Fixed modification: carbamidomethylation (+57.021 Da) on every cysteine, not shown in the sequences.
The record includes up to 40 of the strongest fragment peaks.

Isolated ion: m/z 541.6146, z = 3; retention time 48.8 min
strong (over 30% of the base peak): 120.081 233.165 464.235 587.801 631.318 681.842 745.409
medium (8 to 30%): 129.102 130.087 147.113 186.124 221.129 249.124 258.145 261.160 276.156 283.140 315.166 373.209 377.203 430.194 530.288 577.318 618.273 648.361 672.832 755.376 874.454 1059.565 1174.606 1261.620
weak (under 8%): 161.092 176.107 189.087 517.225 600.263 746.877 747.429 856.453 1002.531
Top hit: IEALDEIFKDSNTK (low)
Measured neutral mass: 1621.822 Da
Ions assigned:
- immonium F, 120.081
- y1-H2O, 129.102
- y1-NH3, 130.087
- y1, 147.113
- b9++, 530.288
- b10++, 587.801
- b11++, 631.318
- y12-H2O++, 681.842
- y13++, 755.376
- b9, 1059.565
- b10, 1174.606
- b11, 1261.620

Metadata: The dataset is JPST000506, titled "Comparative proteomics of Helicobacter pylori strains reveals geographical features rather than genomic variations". Recorded for this sample: organism: Helicobacter pylori. Proteolysis: trypsin.